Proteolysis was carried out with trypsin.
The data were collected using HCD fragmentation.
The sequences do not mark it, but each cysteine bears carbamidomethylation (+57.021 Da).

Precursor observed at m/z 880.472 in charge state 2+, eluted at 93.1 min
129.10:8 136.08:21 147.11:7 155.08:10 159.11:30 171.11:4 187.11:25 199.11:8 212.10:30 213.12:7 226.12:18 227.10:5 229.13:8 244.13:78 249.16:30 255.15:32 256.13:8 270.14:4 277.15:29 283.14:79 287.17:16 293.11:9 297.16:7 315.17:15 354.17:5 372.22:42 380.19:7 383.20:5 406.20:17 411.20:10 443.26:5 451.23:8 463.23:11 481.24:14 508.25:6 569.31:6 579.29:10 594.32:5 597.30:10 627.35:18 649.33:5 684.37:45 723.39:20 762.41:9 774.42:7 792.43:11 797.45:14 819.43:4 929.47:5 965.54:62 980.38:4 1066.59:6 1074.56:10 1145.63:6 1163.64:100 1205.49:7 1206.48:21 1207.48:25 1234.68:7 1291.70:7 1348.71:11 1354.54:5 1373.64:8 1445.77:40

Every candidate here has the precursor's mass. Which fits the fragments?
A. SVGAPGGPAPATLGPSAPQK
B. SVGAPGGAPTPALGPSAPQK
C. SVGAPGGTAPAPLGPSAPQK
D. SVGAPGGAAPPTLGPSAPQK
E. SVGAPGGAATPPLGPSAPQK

B (SVGAPGGAPTPALGPSAPQK). The counts of b and y ions that match are 16 for A, 18 for B, 15 for C, 16 for D and 16 for E.

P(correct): 0.99
Matched peaks:
147.11  y1
372.22  y3
443.26  y4
627.35  y6
684.37  y7
797.45  y8
965.54  y10
1066.59  y11
1163.64  y12
1234.68  y13
1291.70  y14
1348.71  y15
1445.77  y16
723.39  y16(2+)
187.11  b2
244.13  b3
315.17  b4
597.30  b8
129.10  y1-H2O
1145.63  y12-H2O
226.12  b3-H2O
297.16  b4-H2O
451.23  b6-H2O
508.25  b7-H2O
579.29  b8-H2O
159.11  a2
287.17  a4
569.31  a8
155.08  int. PG
171.11  int. LG
199.11  int. PT
212.10  int. PGG
256.13  int. PSA
270.14  int. APT
283.14  int. GAPG
380.19  int. PGGAP
481.24  int. PSAPQ